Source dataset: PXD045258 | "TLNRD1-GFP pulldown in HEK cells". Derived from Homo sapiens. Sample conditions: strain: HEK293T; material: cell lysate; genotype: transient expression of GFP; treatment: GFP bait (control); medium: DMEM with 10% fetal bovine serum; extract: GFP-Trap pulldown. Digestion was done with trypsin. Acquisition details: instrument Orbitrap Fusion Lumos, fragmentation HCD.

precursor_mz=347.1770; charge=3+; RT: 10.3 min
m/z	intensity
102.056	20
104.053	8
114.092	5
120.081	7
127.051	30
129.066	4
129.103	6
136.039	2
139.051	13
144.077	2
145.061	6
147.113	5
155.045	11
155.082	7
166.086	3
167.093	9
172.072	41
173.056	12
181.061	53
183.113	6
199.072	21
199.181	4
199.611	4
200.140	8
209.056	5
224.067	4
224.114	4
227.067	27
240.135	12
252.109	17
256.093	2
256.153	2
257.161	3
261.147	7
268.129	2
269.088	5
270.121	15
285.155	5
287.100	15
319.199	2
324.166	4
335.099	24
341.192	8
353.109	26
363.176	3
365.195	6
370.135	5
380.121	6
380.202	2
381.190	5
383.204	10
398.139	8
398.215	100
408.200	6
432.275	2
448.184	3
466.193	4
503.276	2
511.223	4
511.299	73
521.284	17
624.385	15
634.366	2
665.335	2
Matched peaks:
a1 102.056
y1-18 129.103
y1 147.113
y3^2 199.611
b2-18 227.067
y4^2 256.153
internal GNI 285.155
internal DGN 287.100
y2-17 324.166
y2 341.192
internal LGH[+57.0215] 365.195
y3-18 380.202
y3-17 381.190
y3 398.215
y4 511.299
y5 624.385
Peptide: EDGNILGH[+57.0215]K [fairly high]
Molecular formula: C43H70N14O16 | Calculated mass: 1038.5094 Da | Bond coverage: 5 of 8 | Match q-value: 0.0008 | Protein match: Green fluorescent protein (GFP, P42212) | Taxon: Aequorea victoria | Precursor neutral mass: 1038.509 Da